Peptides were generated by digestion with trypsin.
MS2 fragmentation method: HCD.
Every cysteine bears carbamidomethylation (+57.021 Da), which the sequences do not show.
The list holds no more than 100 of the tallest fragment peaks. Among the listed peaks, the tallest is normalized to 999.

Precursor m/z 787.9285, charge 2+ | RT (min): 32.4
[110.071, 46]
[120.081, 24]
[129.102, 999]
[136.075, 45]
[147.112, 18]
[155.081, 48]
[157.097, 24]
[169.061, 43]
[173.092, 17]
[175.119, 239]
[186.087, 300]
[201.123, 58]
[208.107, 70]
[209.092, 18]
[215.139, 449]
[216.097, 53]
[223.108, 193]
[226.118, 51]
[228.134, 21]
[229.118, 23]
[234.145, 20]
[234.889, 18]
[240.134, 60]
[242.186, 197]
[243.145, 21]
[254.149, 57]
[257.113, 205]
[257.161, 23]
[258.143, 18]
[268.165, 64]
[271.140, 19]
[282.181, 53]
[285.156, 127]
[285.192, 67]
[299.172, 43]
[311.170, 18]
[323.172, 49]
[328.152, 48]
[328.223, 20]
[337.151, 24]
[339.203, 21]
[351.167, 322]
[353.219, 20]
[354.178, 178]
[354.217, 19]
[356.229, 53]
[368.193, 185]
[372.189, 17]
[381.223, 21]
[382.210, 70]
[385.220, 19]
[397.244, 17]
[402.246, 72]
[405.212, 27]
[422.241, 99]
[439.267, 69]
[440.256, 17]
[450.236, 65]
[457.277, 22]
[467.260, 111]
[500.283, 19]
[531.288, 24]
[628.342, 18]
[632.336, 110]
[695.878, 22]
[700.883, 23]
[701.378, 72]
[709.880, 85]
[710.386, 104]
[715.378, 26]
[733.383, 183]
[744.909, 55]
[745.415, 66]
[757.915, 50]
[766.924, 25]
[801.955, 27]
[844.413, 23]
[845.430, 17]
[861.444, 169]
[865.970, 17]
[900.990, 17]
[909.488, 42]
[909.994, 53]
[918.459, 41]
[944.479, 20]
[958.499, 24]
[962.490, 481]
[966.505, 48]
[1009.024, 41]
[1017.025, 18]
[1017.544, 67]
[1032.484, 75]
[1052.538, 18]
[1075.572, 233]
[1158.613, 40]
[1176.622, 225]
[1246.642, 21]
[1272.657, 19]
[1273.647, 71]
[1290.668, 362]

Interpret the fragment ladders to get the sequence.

A neutral mass of 1573.842 Da follows from the precursor at m/z 787.9285 with charge 2+.

Start at 19.018 (water plus a proton) and follow the y series from the C-terminus:
y1 175.119: +156.101 = R
y3 402.246: +227.127 = a gap that may be A + R, or L/I + N, or Q + V (this step gives no order)
y4 531.288: +129.042 = E
y5 632.336: +101.048 = T
y6 733.383: +101.047 = T
y7 861.444: +128.061 = Q
y8 962.490: +101.046 = T
y9 1075.572: +113.082 = L/I
y10 1176.622: +101.050 = T
y11 1290.668: +114.046 = N
Mass difference, last y ion to MH+: 284.18 = a gap that may be K + R (this step gives no order)

b series, reading in from the N-terminus, initial value a proton (1.007):
b 157.097: +156.090 = a gap that may be R, or G + V (this step gives no order)
b 285.192: +128.095 = K
b 500.283: +215.091 = a gap that may be N + T, or Q + S (this step gives no order)

That gives [156.090]KNTLTQTTE[227.127]R; these steps do not settle the rest. L stands for leucine or isoleucine, which have the same mass.

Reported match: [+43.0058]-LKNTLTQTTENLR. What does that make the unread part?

156.090 = [+43.0058]-L (calculated 156.090)
227.127 = NL (calculated 227.127)
Total: 1573.842 Da calculated, 1573.842 Da from the precursor.

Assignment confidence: 0.99
Annotated peaks: 129.102 -> a(1); 157.097 -> b(1); 175.119 -> y(1); 215.139 -> internal TL; 216.097 -> internal NT; 228.134 -> internal NL; 243.145 -> internal KN; 268.165 -> b(2)-NH3; 285.192 -> b(2); 381.223 -> b(3)-H2O; 382.210 -> b(3)-NH3; 385.220 -> y(3)-NH3; 402.246 -> y(3); 457.277 -> internal KNTL; 500.283 -> b(4); 531.288 -> y(4); 632.336 -> y(5); 709.880 -> y(12)^2; 710.386 -> y(12)^2+i; 715.378 -> y(6)-H2O; 733.383 -> y(6); 844.413 -> y(7)-NH3; 861.444 -> y(7); 944.479 -> y(8)-H2O; 962.490 -> y(8); 1075.572 -> y(9); 1158.613 -> y(10)-H2O; 1176.622 -> y(10); 1272.657 -> y(11)-H2O; 1273.647 -> y(11)-NH3; 1290.668 -> y(11)